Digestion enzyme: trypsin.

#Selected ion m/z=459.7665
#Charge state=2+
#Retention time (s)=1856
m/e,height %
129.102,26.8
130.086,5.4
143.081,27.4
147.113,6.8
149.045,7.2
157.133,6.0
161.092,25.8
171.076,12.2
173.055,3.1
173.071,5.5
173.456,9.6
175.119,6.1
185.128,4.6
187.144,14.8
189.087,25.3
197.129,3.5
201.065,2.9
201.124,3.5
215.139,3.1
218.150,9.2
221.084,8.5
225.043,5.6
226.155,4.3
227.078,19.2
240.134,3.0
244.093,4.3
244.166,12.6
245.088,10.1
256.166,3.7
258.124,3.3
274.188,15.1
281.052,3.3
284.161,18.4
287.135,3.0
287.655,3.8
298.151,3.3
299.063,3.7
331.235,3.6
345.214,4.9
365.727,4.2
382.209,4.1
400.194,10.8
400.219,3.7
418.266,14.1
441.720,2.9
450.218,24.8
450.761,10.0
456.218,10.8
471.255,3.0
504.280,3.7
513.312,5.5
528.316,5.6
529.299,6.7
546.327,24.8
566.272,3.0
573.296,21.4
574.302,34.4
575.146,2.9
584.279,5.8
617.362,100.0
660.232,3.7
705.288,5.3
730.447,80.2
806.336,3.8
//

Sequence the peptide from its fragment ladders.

The 2+ precursor at m/z 459.7665 corresponds to a neutral mass of 917.518 Da.

y ladder, read from the C-terminal end, beginning with water plus a proton (19.018):
y1 147.113: +128.095 = K
y2 218.150: +71.037 = A
y3 331.235: +113.085 = L/I
y4 418.266: +87.031 = S
y5 546.327: +128.061 = Q
y6 617.362: +71.035 = A
y7 730.447: +113.085 = L/I
Beyond the last y ion, up to the whole peptide (MH+): 188.08 = a mass that would fit G + M, or S + T

That gives <188.08>LAQSLAK; these steps do not settle the rest. Each L may be isoleucine.

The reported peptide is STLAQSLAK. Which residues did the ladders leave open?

Gap 188.08 -> ST (188.080)
Its calculated mass is 917.518 Da, and the precursor gives 917.518.

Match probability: 99%
Fragment annotation: y1-H2O 129.102, y1-NH3 130.086, y1 147.113, int LA-CO 157.133, a2 161.092, b2-H2O 171.076, int LA 185.128, int TL-CO 187.144, b2 189.087, int TL-H2O 197.129, y2-NH3 201.124, int TL 215.139, y2 218.150, b3-H2O 284.161, int AQS 287.135, y3 331.235, y7++ 365.727, int LAQS 400.219, y4 418.266, parent-H2O++ 450.761, y5-H2O 528.316, y5-NH3 529.299, y5 546.327, y6 617.362, y7 730.447